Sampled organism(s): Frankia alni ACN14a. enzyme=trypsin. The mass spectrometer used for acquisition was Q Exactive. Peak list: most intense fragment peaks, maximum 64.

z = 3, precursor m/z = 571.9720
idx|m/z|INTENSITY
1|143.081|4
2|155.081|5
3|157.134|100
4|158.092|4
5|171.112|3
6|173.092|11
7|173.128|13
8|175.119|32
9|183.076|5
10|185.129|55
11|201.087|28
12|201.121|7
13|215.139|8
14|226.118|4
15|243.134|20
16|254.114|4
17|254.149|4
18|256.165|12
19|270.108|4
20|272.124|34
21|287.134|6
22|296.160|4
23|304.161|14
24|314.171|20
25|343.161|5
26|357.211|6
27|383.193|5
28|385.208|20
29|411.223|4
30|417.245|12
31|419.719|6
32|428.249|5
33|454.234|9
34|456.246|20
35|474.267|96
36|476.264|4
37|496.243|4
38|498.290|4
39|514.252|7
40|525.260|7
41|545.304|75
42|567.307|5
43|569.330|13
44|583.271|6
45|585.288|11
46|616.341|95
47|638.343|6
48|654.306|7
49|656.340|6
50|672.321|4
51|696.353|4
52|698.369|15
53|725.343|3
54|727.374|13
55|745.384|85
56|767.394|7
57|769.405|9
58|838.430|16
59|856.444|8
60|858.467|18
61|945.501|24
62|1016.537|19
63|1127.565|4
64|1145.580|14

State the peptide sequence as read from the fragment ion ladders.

With a charge of 3+, the precursor at m/z 571.9720 amounts to 1712.894 Da as a neutral molecule.

Here is the y series, read from the C-terminus and starting from water plus a proton (19.018):
y1 175.119: +156.101 = R
y2 304.161: +129.042 = E
y3 417.245: +113.084 = L/I
y4 474.267: +57.022 = G
y5 545.304: +71.037 = A
y6 616.341: +71.037 = A
y7 745.384: +129.043 = E
y8 858.467: +113.083 = L/I
y9 945.501: +87.034 = S
y10 1016.537: +71.036 = A
y11 1145.580: +129.043 = E
Step from the last y ion to MH+: 568.32 = residues left unassigned

b series, N-terminal residue first, counted from a proton (1.007):
b2 185.129: +184.122 = a gap (could be A + L/I, in either order)
b3 256.165: +71.036 = A
b4 385.208: +129.043 = E
b5 456.246: +71.038 = A
b6 569.330: +113.084 = L/I
b7 698.369: +129.039 = E
b8 769.405: +71.036 = A
b9 856.444: +87.039 = S

These steps get as far as {184.122}AEALEASLEAAGLER, leaving the gaps open. L = Leu or Ile.

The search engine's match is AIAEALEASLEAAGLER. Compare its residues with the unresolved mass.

The gap of 184.122 is AI, calculated 184.121.
The peptide's calculated mass is 1712.894 Da.

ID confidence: very high
Labelled peaks: 157.134 [a2]; 474.267 [y4]; 616.341 [y6]; 745.384 [y7]; 545.304 [y5]; 185.129 [b2]; 272.124 [int(AEA)]; 175.119 [y1]; 201.087 [int(AE)]; 945.501 [y9]; 385.208 [b4]; 314.171 [int(IAE)]; 456.246 [b5]; 243.134 [int(LE)]; 1016.537 [y10]; 858.467 [y8]; 838.430 [b9-H2O]; 698.369 [b7]; 1145.580 [y11]; 304.161 [y2]; 569.330 [b6]; 173.128 [int(SL-CO)]; 727.374 [y7-H2O]; 417.245 [y3]; 256.165 [b3]; 173.092 [int(AE-CO)]; 769.405 [b8]; 856.444 [b9]; 215.139 [int(LE-CO)]; 201.121 [int(SL)]; 357.211 [a4]; 287.134 [y2-NH3]; 183.076 [int(AE-H2O)]; 428.249 [a5]; 158.092 [y1-NH3]; 1127.565 [y11-H2O]; 143.081 [int(AA)]; 254.114 [int(AEA-H2O)]; 296.160 [int(IAE-H2O)]; 171.112 [int(GL)]